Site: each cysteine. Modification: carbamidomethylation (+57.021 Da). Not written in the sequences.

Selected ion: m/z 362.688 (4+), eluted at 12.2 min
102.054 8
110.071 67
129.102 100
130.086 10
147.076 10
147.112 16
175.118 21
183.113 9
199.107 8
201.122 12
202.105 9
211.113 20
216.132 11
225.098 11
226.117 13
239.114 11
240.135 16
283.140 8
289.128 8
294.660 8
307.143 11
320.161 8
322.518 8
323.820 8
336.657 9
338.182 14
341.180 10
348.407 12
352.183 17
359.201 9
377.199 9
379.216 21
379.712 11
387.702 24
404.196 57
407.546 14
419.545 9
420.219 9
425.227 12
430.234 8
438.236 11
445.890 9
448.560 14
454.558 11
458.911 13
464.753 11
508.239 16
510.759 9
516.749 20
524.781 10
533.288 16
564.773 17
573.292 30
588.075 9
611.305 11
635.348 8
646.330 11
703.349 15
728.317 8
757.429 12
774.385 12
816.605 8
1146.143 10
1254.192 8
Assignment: SSKLGSNAGNKPCK, probability 0.99
PTMs: only the fixed ones; Formula: C58H102N20O21S; Calculated mass: 1446.7249 Da; Intensity explained: 40%; Neutral mass: 1446.723 Da; Order not shown by the fragments: G5-N7, N10-K11
Annotation:
y1 +K	147.112
y2 +C	307.143
y3 +P	404.196
y5 +NK	646.330
y6 +G	703.349
y6++	352.183
y7 +A	774.385
y7++	387.702
y10++ +GSN	516.749
y11++ +L	573.292
y12+++ +K	425.227
y1-H2O	129.102
y1-NH3	130.086
y10-NH3++	508.239
y11-NH3++	564.773
a2	147.076

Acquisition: Sample conditions: run type: standard. Acquired with HCD fragmentation. The sample consists of synthetic peptides.